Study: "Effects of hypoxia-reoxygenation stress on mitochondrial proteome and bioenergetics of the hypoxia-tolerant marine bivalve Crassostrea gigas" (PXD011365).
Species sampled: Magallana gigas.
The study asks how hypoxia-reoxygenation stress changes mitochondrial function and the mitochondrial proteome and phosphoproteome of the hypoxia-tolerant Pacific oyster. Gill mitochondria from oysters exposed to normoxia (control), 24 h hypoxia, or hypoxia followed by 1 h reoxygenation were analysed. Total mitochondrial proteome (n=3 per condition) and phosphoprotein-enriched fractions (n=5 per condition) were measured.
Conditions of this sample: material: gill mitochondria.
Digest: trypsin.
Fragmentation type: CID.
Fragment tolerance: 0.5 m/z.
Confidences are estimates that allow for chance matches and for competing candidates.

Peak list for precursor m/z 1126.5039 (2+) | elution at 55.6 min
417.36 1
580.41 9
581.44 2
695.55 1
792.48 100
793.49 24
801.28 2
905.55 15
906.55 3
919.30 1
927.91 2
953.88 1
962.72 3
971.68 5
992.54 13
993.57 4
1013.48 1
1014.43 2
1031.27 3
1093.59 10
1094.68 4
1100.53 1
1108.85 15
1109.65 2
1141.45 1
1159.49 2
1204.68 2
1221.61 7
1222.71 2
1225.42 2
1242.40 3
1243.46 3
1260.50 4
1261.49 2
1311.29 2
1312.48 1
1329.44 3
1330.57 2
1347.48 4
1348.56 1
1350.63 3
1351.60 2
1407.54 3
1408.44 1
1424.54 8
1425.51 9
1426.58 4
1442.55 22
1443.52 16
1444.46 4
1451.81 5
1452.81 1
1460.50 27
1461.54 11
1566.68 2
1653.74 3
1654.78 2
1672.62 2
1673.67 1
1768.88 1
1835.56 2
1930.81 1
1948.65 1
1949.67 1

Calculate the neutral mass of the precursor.
A neutral mass of 2250.993 Da follows from (m/z − 1.00728) × 2.

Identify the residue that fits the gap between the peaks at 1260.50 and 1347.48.
Gap of 86.98 observed, consistent with residue mass 87.03 for serine (S).

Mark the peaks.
{"417.36": "y3", "580.41": "y4", "581.44": "y4+i", "792.48": "y6", "793.49": "y6+i", "801.28": "b7", "905.55": "y7", "906.55": "y7+i", "971.68": "y17^2", "992.54": "y8", "993.57": "y8+i", "1031.27": "b9", "1093.59": "y9", "1094.68": "y9+i", "1159.49": "b10", "1204.68": "y10-NH3", "1221.61": "y10", "1222.71": "y10+i", "1242.40": "b11-H2O", "1243.46": "b11-NH3", "1260.50": "b11", "1261.49": "b11+i", "1329.44": "b12-H2O", "1347.48": "b12", "1348.56": "b12+i", "1350.63": "y11", "1351.60": "y11+i", "1442.55": "b13-H2O", "1443.52": "b13-H2O+i", "1451.81": "y12", "1452.81": "y12+i", "1460.50": "b13", "1461.54": "b13+i", "1566.68": "y13", "1653.74": "y14"}

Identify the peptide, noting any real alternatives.
FYSSNSDTEQTSLPDYIER, 99%

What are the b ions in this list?
b7, b9, b10, b11, b12 and b13.